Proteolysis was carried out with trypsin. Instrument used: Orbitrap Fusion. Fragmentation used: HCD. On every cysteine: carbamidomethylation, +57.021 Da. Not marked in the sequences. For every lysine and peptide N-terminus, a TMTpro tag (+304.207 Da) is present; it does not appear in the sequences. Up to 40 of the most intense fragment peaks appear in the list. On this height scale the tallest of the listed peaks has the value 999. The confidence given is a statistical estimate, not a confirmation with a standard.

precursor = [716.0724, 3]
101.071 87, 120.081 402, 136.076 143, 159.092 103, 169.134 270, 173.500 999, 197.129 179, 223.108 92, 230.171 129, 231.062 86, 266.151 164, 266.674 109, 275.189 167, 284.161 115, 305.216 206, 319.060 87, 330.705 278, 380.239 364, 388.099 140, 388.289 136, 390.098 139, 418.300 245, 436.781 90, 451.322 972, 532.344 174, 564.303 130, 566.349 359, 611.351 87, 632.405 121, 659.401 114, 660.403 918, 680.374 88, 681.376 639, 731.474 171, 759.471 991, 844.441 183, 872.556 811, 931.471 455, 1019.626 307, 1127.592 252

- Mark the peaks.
  immonium Q 101.071, immonium F 120.081, immonium Y 136.076, PV-CO internal 169.134, PV internal 197.129, N[Deamidated]D internal 231.062, PVS-H2O internal 266.151, PVS internal 284.161, intact tag 305.216, b1 418.300, y1 451.322, b2 532.344, y7²⁺ 564.303, y2 566.349, a3 632.405, b3 660.403, y3 681.376, a4 731.474, b4 759.471, y4 844.441, b5 872.556, y5 931.471, b6 1019.626, y7 1127.592

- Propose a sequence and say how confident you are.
  LNQVIFPVSYN[Deamidated]DK (near certain)

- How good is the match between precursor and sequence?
  The theoretical value, m/z 716.0728, yields a relative error of -0.6 ppm.

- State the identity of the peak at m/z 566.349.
  What appears at m/z 566.349 is y2, namely the last 2 residues (DK), charge 1+.